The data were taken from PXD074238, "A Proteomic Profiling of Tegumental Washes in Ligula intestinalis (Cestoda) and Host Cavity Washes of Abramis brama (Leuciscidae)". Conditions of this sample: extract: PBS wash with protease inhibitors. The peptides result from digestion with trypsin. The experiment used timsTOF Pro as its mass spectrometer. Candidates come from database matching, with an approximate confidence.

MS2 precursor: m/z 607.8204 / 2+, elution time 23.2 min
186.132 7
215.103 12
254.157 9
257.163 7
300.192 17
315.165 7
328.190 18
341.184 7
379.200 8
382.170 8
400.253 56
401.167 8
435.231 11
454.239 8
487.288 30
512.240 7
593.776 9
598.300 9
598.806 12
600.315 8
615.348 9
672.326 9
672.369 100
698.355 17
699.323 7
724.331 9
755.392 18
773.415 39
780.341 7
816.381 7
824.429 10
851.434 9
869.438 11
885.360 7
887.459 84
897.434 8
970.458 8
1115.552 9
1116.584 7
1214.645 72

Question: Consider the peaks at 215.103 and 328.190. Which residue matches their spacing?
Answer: For a gap of 113.087, the match is leucine or isoleucine (L/I), with residue mass 113.084.

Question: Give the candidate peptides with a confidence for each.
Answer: VN(deam)LNTGQSPGVK
Conf.: high, 98%

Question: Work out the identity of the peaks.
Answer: 215.103 [b_2] | 300.192 [a_3] | 328.190 [b_3] | 341.184 [int(SPGV)] | 400.253 [y_4] | 435.231 [y_9-H2O++] | 487.288 [y_5] | 615.348 [y_6] | 672.369 [y_7] | 773.415 [y_8] | 869.438 [y_9-H2O] | 887.459 [y_9] | 1214.645 [precursor]

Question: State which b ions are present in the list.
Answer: b2 and b3.